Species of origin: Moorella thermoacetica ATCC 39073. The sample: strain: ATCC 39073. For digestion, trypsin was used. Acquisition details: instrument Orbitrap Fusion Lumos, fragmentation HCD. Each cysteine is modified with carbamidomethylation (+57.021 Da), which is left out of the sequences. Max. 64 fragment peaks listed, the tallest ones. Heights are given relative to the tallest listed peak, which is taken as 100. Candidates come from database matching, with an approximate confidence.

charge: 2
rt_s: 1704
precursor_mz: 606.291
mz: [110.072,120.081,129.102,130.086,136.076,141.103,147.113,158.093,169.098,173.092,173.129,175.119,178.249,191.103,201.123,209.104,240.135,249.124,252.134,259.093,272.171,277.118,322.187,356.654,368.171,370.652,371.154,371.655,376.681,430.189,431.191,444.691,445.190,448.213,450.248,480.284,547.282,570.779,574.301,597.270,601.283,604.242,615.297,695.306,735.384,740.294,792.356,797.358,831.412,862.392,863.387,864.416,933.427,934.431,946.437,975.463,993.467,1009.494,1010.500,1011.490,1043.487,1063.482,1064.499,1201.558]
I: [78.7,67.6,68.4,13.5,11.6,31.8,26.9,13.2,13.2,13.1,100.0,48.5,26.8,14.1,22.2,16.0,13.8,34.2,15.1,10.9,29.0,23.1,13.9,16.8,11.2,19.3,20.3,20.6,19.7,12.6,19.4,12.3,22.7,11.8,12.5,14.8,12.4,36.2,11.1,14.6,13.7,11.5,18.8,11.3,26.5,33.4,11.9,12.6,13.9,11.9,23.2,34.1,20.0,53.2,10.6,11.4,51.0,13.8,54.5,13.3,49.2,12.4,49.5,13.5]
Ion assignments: 147.113 = y1 +K | 574.301 = y6 | 831.412 = y8 +WA | 946.437 = y9 +D | 1043.487 = y10 +P | 570.779 = y11^2+ +P | 169.098 = b2 +AP | 695.306 = b7 | 129.102 = y1-18 | 130.086 = y1-17 | 862.392 = b9-18 | 141.103 = a2
Peptide call: APPDWAGANGQK (0.90)
Mods: none | Elemental formula: C53H78N16O17 | Intensity explained: 19% | Cleavages seen: 7 of 11 | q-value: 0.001 | Observed mass: 1210.567 Da | Order not shown by the fragments: W5-A6, A8-Q11